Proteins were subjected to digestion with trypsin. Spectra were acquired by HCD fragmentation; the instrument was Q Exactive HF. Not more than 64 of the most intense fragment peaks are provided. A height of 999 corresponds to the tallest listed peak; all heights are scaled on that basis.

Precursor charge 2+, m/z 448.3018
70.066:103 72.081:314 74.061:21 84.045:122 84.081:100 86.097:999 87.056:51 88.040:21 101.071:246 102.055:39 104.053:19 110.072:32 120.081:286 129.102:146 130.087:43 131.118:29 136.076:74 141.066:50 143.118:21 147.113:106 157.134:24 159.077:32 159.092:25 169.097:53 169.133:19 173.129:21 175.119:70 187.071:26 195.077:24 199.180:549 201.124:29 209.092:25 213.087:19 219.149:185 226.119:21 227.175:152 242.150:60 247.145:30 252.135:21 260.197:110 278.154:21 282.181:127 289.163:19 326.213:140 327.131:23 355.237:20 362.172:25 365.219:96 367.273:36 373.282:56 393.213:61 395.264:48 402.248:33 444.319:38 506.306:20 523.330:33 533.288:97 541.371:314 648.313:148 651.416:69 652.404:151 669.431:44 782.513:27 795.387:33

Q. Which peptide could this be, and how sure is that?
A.
#1 LLQPALLK: almost certain

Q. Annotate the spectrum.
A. 70.07 [imm. P] | 84.05 [imm. Q-NH3] | 84.08 [imm. K-NH3] | 86.10 [imm. L/I] | 101.07 [imm. Q] | 129.10 [y1-H2O] | 130.09 [y1-NH3] | 147.11 [y1] | 169.10 [int(PA)] | 199.18 [a2] | 226.12 [int(QP)] | 227.18 [b2] | 242.15 [int(LQ)] | 260.20 [y2] | 282.18 [int(PAL)] | 355.24 [b3] | 373.28 [y3] | 395.26 [int(PALL)] | 444.32 [y4] | 523.33 [b5] | 541.37 [y5] | 652.40 [y6-NH3] | 669.43 [y6] | 782.51 [y7]

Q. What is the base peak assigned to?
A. m/z 86.097 represents imm. L/I, namely the immonium ion of leucine or isoleucine.

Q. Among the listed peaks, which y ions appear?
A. y1, y2, y3, y4, y5, y6 and y7.